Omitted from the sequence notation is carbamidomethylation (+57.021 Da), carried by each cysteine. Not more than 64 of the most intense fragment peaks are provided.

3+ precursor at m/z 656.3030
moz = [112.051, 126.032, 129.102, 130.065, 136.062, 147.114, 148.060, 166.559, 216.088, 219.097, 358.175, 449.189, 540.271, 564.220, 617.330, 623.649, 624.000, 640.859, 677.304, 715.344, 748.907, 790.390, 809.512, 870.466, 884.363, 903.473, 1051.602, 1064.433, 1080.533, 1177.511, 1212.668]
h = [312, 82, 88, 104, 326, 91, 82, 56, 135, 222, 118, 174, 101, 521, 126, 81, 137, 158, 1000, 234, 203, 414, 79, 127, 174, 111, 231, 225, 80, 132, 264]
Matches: {"NKS(ph)PGEIEELILDNCR": "90%"}
Modifications: phosphorylation on S3
Cleavages seen: 5 of 15
Species: Exaiptasia diaphana
Explained peaks: 449.189 -> y3, 540.271 -> b10-H3PO4 2+, 564.220 -> b5, 623.649 -> precursor-H3PO4 3+, 677.304 -> y5, 790.390 -> y6, 903.473 -> y7, 1064.433 -> b9, 1177.511 -> b10

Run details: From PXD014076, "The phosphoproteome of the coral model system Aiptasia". Sample: Exaiptasia diaphana. Sample conditions: material: whole anemones; extract: TiO2 phosphopeptide enrichment after high pH fractionation. Protease used: trypsin. Fragments with a clear isotope pattern were recalculated as singly charged ions.